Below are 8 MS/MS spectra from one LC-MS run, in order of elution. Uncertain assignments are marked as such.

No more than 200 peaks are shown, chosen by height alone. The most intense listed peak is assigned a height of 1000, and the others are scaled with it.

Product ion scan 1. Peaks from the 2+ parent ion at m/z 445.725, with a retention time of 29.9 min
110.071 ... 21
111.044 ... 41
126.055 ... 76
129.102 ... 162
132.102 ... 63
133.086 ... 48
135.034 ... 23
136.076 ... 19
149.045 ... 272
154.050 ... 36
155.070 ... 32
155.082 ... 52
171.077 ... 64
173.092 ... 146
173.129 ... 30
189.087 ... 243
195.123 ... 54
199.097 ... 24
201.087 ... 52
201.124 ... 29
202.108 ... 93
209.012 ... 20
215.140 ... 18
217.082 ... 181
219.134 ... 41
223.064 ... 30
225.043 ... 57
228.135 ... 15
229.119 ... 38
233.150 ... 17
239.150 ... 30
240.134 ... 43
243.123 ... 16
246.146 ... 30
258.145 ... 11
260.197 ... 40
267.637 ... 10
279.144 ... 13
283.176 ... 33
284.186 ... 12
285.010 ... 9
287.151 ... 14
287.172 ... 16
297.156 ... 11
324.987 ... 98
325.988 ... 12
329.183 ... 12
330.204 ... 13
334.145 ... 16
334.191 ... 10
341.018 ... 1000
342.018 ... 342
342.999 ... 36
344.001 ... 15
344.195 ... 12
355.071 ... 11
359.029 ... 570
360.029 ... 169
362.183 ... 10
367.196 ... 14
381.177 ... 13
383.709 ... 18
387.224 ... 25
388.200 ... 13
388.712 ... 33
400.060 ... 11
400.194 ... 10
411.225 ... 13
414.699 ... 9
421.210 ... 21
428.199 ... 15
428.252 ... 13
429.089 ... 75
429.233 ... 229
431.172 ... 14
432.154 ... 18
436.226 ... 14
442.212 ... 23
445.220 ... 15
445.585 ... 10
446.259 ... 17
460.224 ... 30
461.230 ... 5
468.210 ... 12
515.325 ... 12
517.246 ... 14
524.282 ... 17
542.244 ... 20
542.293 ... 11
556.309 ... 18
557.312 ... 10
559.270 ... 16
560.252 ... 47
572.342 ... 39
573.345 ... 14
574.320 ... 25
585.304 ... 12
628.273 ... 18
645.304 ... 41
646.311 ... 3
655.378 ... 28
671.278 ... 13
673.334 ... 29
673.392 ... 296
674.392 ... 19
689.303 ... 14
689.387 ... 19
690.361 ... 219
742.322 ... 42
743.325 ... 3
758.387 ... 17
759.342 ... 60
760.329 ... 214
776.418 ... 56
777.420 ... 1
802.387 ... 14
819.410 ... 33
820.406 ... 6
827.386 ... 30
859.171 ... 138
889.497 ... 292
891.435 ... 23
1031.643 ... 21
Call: AEKMGQNL (high, 90%)
Annotated peaks: 132.102 is y1, 246.146 is y2, 690.361 is y6, 819.410 is y7, 201.087 is b2, 329.183 is b3, 460.224 is b4, 517.246 is b5, 645.304 is b6, 759.342 is b7, 228.135 is y2-H2O, 229.119 is y2-NH3, 673.334 is y6-NH3, 802.387 is y7-NH3, 442.212 is b4-H2O, 628.273 is b6-NH3, 742.322 is b7-NH3, 173.092 is a2, 461.230 is b4 M+1, 646.311 is b6 M+1, 743.325 is b7-NH3 M+1, 820.406 is y7 M+1
Apparently also in the isolation window: SETGKGPTL (2+, m/z 445.24): 217.082 is b2, 233.150 is y2, 330.204 is y3, 387.224 is y4, 572.342 is y6, 673.392 is y7

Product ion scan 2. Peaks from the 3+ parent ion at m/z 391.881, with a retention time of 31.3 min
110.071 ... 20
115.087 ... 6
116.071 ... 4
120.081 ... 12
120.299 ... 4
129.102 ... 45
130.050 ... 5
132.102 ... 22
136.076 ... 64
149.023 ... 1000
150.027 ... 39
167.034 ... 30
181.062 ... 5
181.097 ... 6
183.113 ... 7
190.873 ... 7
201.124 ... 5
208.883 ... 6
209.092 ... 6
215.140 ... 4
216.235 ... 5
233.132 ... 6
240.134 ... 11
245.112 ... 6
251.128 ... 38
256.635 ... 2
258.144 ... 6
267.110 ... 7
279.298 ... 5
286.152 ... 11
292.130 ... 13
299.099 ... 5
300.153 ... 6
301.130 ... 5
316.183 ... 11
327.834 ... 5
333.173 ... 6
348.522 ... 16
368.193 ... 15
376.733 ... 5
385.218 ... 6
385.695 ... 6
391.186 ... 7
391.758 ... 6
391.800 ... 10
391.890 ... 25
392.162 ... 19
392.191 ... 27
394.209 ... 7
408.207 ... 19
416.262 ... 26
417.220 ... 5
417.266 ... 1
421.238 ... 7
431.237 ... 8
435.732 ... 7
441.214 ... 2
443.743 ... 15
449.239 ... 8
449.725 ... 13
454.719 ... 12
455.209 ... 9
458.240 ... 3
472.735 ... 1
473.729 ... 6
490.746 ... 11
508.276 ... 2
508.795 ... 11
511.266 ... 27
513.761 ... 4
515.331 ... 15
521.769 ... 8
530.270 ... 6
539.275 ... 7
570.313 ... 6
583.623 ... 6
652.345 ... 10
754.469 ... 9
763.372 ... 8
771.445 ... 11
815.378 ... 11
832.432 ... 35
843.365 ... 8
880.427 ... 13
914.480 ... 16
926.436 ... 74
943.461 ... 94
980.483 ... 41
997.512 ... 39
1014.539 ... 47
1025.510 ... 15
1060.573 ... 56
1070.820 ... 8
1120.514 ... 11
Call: KEKEHYQVL (high, 90%)
Annotated peaks: 132.102 is y1, 258.144 is b2, 652.345 is b5, 408.207 is b6++, 943.461 is b7, 521.769 is b8++, 385.695 is y6-H2O++, 240.134 is b2-H2O, 926.436 is b7-NH3, 1025.510 is b8-NH3, 110.071 is immonium H, 136.076 is immonium Y

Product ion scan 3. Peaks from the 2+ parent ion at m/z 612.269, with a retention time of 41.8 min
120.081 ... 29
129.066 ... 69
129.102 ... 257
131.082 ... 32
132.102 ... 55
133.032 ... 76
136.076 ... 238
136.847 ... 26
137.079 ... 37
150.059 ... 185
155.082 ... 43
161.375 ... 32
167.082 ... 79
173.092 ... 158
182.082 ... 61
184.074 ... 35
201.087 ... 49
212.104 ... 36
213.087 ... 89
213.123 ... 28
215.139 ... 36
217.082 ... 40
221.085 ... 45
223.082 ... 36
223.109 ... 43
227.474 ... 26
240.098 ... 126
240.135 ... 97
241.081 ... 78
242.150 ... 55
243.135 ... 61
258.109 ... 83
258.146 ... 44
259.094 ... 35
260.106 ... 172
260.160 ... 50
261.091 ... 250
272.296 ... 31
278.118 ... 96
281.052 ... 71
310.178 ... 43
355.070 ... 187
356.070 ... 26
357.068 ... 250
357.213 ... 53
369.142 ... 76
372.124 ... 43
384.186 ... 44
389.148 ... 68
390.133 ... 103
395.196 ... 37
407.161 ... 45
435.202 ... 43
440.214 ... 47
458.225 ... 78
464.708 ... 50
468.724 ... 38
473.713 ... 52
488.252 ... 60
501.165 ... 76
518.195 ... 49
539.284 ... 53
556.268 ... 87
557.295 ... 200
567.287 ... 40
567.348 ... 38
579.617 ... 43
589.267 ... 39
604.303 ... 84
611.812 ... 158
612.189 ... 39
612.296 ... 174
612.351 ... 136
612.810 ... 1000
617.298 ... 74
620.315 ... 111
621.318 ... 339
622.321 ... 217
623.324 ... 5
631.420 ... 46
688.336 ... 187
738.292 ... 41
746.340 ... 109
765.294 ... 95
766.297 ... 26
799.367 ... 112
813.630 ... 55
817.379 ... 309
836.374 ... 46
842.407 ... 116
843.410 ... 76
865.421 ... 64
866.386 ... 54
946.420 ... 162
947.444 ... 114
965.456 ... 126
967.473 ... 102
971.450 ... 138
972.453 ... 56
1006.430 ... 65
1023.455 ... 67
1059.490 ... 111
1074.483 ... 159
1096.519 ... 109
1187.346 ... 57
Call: AEKEVMEEQM (very high, 99%)
Annotated peaks: 150.059 is y1, 278.118 is y2, 407.161 is y3, 1023.455 is y8, 201.087 is b2, 458.225 is b4, 557.295 is b5, 688.336 is b6, 817.379 is b7, 946.420 is b8, 473.713 is b8++, 1074.483 is b9, 260.106 is y2-H2O, 261.091 is y2-NH3, 389.148 is y3-H2O, 390.133 is y3-NH3, 518.195 is y4-H2O, 1006.430 is y8-NH3, 440.214 is b4-H2O, 539.284 is b5-H2O, 799.367 is b7-H2O, 464.708 is b8-H2O++, 173.092 is a2, 357.213 is internal KEV, 488.252 is internal KEVM

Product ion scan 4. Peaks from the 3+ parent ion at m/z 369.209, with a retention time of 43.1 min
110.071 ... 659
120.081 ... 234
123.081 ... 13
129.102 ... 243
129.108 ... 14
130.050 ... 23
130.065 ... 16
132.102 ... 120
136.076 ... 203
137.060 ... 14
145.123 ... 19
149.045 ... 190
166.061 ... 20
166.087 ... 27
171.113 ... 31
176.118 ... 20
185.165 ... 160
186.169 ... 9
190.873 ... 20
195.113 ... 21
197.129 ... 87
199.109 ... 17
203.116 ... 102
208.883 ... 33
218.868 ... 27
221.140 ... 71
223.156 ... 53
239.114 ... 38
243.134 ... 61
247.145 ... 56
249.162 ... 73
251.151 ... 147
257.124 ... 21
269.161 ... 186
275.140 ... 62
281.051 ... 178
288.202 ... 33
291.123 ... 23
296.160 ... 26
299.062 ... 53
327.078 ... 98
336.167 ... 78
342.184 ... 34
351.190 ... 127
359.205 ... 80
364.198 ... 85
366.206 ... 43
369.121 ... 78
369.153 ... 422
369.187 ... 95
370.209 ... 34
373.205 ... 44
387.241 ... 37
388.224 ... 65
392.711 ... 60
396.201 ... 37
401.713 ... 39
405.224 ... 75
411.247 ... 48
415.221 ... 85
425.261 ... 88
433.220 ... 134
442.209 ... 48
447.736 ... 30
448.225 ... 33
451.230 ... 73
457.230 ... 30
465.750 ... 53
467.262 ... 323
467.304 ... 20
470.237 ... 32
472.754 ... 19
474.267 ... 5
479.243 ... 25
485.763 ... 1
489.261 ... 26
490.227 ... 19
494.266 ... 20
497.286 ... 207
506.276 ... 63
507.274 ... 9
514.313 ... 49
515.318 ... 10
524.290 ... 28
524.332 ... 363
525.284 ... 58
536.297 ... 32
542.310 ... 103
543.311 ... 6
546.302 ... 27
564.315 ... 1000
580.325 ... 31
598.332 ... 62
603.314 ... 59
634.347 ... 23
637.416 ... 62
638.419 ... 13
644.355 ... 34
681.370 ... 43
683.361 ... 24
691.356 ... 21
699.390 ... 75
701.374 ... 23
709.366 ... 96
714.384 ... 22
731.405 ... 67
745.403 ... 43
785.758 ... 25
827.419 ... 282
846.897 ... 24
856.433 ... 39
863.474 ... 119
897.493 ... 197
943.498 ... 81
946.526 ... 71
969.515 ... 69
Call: KYLHPPTHL (very high, 99%)
Annotated peaks: 132.102 is y1, 269.161 is y2, 467.262 is y4, 564.315 is y5, 701.374 is y6, 351.190 is y6++, 489.261 is y8++, 542.310 is b4, 251.151 is y2-H2O, 546.302 is y5-H2O, 683.361 is y6-H2O, 342.184 is y6-H2O++, 275.140 is b2-NH3, 387.241 is b3-H2O, 388.224 is b3-NH3, 525.284 is b4-NH3, 514.313 is a4, 296.160 is internal PPT, 336.167 is internal PTH, 433.220 is internal HPPT, 110.071 is immonium H, 136.076 is immonium Y, 515.318 is a4 M+1, 543.311 is b4 M+1

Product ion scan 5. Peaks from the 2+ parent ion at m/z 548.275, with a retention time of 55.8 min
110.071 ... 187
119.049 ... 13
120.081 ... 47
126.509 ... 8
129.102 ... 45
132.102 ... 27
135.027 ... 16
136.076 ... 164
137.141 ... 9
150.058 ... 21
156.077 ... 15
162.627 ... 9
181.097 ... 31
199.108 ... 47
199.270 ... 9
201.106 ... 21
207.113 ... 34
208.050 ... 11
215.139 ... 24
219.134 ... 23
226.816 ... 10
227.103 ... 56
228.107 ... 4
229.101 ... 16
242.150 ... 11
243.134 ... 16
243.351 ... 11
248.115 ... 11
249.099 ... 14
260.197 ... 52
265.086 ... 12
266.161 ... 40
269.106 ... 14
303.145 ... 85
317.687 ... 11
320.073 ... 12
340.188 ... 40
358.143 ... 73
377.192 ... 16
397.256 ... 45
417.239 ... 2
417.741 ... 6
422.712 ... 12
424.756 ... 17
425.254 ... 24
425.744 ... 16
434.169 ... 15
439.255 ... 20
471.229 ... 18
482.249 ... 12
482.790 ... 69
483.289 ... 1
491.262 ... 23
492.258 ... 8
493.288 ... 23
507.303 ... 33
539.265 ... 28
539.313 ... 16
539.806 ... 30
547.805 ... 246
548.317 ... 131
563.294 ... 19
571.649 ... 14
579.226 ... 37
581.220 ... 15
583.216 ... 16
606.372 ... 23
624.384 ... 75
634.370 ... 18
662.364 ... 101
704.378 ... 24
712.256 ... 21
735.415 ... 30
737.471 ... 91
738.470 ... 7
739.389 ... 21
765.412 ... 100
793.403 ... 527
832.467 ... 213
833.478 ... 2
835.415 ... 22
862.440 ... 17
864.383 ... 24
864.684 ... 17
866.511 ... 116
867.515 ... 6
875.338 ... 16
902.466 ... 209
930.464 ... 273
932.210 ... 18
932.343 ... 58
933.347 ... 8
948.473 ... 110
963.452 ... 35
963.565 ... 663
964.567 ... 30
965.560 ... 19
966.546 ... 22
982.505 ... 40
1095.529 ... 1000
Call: AYTRAVMHF (moderate, 80%)
Annotated peaks: 303.145 is y2, 492.258 is b4, 563.294 is b5, 662.364 is b6, 793.403 is b7, 930.464 is b8, 422.712 is y7-NH3++, 207.113 is a2, 634.370 is a6, 765.412 is a7, 902.466 is a8, 539.265 is parent-H2O++, 110.071 is immonium H, 120.081 is immonium F, 136.076 is immonium Y
Apparently also in the isolation window: MPELVQHKL (2+, m/z 547.80): 132.102 is y1, 229.101 is b2, 260.197 is y2, 358.143 is b3, 397.256 is y3, 471.229 is b4, 624.384 is y5, 737.471 is y6, 835.415 is b7, 866.511 is y7, 963.565 is y8

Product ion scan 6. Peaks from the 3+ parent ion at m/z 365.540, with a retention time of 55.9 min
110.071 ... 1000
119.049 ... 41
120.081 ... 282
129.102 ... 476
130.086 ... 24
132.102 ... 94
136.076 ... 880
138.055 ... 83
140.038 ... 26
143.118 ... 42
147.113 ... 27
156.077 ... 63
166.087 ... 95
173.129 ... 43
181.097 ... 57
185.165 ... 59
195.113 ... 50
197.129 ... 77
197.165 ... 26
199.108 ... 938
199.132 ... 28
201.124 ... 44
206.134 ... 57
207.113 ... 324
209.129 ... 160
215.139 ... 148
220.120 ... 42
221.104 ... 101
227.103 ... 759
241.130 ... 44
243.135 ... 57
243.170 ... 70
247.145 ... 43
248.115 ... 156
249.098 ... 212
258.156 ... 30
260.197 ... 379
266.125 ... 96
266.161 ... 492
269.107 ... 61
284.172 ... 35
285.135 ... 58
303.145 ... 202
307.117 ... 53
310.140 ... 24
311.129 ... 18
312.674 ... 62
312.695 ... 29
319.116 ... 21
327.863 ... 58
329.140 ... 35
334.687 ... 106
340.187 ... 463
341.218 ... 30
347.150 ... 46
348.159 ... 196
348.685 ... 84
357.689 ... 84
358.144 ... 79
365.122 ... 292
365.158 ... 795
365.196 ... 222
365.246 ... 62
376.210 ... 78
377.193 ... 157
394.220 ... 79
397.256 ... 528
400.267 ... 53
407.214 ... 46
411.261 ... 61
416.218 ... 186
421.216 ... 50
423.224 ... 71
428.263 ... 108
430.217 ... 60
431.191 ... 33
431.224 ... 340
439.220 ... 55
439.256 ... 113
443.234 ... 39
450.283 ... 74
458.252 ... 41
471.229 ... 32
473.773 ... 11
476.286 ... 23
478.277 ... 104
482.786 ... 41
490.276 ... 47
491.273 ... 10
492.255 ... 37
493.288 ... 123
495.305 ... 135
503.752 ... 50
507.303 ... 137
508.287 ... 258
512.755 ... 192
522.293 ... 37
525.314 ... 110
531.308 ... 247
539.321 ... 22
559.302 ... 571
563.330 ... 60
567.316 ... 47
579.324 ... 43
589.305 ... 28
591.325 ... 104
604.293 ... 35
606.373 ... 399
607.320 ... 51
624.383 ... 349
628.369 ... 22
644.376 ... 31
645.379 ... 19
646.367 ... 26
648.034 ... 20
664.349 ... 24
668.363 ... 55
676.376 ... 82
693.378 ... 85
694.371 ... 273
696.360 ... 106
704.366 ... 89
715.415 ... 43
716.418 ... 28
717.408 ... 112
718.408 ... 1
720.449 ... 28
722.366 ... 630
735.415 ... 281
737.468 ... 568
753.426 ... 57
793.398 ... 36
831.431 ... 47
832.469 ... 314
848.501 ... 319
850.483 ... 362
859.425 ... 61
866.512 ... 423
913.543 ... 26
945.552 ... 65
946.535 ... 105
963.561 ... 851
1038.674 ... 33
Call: MPELVQHKL (very high, 99%)
Annotated peaks: 132.102 is y1, 260.197 is y2, 397.256 is y3, 199.132 is y3++, 525.314 is y4, 624.383 is y5, 312.695 is y5++, 737.468 is y6, 866.512 is y7, 963.561 is y8, 358.144 is b3, 471.229 is b4, 243.170 is y2-NH3, 507.303 is y4-H2O, 508.287 is y4-NH3, 848.501 is y7-H2O, 945.552 is y8-H2O, 946.535 is y8-NH3, 473.773 is y8-NH3++, 443.234 is a4, 340.187 is internal PEL, 341.218 is internal LVQ, 365.196 is internal VQH, 394.220 is internal QHK, 439.256 is internal PELV, 478.277 is internal LVQH, 493.288 is internal VQHK, 567.316 is internal PELVQ, 110.071 is immonium H

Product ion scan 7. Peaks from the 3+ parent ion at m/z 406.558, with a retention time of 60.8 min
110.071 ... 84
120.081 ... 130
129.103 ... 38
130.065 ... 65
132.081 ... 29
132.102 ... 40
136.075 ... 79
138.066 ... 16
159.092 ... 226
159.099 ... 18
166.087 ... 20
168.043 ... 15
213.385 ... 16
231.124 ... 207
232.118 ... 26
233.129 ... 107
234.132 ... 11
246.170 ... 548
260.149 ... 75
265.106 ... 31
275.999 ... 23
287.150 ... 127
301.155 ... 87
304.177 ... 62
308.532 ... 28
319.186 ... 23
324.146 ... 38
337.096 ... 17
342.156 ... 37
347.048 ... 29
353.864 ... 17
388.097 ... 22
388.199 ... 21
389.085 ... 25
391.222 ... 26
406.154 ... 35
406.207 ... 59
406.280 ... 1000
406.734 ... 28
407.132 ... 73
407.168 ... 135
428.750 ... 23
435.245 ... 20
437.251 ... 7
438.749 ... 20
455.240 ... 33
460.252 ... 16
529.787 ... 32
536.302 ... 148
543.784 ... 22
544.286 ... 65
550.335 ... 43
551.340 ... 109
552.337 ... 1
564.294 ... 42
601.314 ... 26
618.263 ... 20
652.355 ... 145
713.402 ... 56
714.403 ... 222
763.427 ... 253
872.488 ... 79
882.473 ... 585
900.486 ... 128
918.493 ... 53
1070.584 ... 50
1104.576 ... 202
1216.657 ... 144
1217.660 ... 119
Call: FRPYAKHWL (very high, 99%)
Annotated peaks: 132.102 is y1, 455.240 is y3, 1070.584 is y8, 304.177 is b2, 564.294 is b4, 763.427 is b6, 900.486 is b7, 543.784 is b8++, 287.150 is b2-NH3, 882.473 is b7-H2O, 536.302 is a4, 872.488 is a7, 1217.660 is parent, 110.071 is immonium H, 120.081 is immonium F, 136.075 is immonium Y, 159.092 is immonium W

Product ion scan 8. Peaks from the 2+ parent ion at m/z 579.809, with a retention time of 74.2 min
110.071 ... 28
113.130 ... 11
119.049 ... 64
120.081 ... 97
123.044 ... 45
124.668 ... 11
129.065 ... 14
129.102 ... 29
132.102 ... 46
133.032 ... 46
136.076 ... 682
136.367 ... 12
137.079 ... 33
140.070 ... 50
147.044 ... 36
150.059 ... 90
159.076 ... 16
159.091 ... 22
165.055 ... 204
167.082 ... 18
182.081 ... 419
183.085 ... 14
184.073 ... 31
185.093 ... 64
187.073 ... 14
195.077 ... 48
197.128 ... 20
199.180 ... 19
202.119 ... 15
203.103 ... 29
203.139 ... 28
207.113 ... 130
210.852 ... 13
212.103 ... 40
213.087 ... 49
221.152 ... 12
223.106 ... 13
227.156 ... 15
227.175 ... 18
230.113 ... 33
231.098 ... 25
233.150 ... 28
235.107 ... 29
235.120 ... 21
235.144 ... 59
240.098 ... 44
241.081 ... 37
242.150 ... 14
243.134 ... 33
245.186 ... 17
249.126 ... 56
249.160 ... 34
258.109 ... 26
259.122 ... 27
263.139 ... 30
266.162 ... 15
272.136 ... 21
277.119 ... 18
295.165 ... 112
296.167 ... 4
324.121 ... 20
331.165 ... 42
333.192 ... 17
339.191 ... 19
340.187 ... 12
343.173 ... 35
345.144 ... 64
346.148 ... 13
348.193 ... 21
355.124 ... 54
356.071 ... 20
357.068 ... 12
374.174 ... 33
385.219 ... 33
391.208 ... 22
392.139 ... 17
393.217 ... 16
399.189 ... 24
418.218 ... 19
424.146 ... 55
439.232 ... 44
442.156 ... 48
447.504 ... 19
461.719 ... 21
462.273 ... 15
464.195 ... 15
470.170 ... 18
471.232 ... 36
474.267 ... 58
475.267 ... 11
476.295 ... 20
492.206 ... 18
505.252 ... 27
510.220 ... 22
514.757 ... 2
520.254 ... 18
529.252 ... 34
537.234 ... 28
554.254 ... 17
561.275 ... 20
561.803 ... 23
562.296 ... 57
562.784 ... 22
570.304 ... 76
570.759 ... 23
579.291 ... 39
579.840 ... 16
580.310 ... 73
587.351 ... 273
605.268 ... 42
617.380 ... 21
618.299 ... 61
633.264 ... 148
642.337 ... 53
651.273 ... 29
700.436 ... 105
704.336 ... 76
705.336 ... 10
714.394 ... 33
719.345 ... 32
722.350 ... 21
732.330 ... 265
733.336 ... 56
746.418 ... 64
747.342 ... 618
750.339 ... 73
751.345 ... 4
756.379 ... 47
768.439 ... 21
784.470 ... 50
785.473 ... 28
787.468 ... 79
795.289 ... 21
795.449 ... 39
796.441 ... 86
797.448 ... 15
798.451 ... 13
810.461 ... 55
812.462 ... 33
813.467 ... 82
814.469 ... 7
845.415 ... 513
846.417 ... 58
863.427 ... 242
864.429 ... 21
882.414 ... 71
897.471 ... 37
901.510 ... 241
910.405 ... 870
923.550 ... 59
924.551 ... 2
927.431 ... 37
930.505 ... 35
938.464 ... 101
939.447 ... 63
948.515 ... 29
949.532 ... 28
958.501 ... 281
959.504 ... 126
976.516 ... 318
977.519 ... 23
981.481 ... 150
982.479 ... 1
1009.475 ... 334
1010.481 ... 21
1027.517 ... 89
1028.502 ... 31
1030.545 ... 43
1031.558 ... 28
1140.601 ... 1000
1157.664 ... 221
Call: QENSILRDAL (high, 90%)
Annotated peaks: 132.102 is y1, 203.139 is y2, 474.267 is y4, 587.351 is y5, 700.436 is y6, 787.468 is y7, 901.510 is y8, 1030.545 is y9, 258.109 is b2, 1027.517 is b9, 240.098 is b2-H2O, 241.081 is b2-NH3, 355.124 is b3-NH3, 442.156 is b4-NH3, 554.254 is b5-H2O, 938.464 is b8-H2O, 939.447 is b8-NH3, 505.252 is b9-H2O++, 230.113 is a2, 475.267 is y4 M+1

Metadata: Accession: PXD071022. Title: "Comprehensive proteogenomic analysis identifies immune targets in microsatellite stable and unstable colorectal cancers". The biological material was derived from Homo sapiens. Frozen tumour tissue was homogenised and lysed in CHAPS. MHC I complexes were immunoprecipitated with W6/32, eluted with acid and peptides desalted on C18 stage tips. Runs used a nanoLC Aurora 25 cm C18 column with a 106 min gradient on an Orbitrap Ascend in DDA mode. The sample: material: primary tumor tissue (large intestine); clinical group: colorectal adenocarcinoma; extract: HLA class I peptides (W6/32 immunoprecipitation). No protease digestion was performed before the peptides were measured. Instrument: Orbitrap Ascend.